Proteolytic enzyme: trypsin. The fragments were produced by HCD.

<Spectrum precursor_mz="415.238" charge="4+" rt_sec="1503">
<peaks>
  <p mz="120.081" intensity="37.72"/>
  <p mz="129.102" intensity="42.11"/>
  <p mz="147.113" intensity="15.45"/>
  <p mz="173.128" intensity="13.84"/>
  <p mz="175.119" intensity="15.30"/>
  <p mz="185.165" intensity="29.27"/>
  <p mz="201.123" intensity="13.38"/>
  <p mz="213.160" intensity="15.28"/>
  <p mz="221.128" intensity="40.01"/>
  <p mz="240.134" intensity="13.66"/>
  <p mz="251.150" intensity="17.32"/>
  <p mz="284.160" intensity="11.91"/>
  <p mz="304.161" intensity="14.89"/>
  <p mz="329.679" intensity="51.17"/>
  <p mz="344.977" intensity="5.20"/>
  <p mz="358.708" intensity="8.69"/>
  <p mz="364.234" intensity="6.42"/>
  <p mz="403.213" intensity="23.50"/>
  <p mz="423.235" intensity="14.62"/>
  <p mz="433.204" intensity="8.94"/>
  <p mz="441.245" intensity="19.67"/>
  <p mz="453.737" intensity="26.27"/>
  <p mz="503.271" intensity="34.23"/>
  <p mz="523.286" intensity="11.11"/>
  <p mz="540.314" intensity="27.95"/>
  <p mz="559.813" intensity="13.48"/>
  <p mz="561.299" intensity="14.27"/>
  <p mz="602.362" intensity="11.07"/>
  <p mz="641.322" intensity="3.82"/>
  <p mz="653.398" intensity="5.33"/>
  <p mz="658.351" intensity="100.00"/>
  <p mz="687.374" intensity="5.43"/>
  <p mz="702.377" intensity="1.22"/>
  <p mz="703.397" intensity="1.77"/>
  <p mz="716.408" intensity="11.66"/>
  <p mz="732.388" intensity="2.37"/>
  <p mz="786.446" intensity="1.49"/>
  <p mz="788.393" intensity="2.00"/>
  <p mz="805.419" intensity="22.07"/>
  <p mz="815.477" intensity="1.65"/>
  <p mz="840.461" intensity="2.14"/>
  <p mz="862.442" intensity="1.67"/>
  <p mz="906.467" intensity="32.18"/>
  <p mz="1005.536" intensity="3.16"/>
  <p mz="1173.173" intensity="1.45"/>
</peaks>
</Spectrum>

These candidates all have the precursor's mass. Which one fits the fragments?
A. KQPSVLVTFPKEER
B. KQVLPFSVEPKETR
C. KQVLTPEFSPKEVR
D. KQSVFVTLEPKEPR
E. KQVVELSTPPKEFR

Choice A (KQPSVLVTFPKEER). Number of matched b and y ions: 17 for A, 1 for B, 1 for C, 1 for D and 2 for E.

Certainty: 99%
Ion assignments: [(175.119, "y1+"), (304.161, "y2+"), (433.204, "y3+"), (561.299, "y4+"), (658.351, "y5+"), (329.679, "y5++"), (805.419, "y6+"), (403.213, "y6++"), (906.467, "y7+"), (453.737, "y7++"), (1005.536, "y8+"), (503.271, "y8++"), (559.813, "y9++"), (441.245, "b4+"), (221.128, "b4++"), (540.314, "b5+"), (653.398, "b6+"), (641.322, "y5-NH3+"), (788.393, "y6-NH3+"), (240.134, "b2-NH3+"), (120.081, "b2-H2O++"), (423.235, "b4-H2O+"), (523.286, "b5-NH3+"), (173.128, "internal VT-CO"), (185.165, "internal VL-CO"), (201.123, "internal VT"), (213.160, "internal VL"), (284.160, "internal PSV")]